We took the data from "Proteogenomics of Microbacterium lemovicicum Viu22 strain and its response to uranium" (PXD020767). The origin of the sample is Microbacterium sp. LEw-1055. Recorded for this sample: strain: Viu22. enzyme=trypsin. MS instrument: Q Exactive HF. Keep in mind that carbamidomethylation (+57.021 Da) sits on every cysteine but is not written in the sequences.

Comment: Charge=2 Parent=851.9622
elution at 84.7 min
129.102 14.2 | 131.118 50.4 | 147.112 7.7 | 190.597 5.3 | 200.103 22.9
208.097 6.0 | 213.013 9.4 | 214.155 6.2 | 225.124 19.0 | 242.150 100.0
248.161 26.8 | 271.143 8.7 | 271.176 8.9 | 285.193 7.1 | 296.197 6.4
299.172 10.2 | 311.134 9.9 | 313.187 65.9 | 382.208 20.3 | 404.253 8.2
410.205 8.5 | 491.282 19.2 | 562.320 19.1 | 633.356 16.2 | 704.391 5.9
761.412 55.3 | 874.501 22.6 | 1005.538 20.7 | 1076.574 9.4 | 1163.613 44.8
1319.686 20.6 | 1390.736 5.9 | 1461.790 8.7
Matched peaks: y_1 = 147.112 | y_2 = 248.161 | y_4 = 404.253 | y_5 = 491.282 | y_6 = 562.320 | y_7 = 633.356 | y_8 = 704.391 | y_9 = 761.412 | y_10 = 874.501 | y_11 = 1005.538 | y_12 = 1076.574 | y_13 = 1163.613 | y_15 = 1319.686 | y_16 = 1390.736 | y_17 = 1461.790 | b_2 = 242.150 | b_3 = 313.187 | y_1-18 = 129.102 | b_2-17 = 225.124 | a_2 = 214.155 | a_3 = 285.193 | internal QA = 200.103 | internal AAGV = 299.172
Peptide matches:
1. LQAAGVSAMIGAAASGVTK (prob. 99%)
Modified residues: none
Monoisotopic mass: 1701.9084 Da
Error: +0.9 ppm
Backbone bonds with an ion: 15 of 18
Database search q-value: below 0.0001
Observed mass: 1701.910 Da
Stretches of unproven order: L1-Q2, G5-V6, G16-V17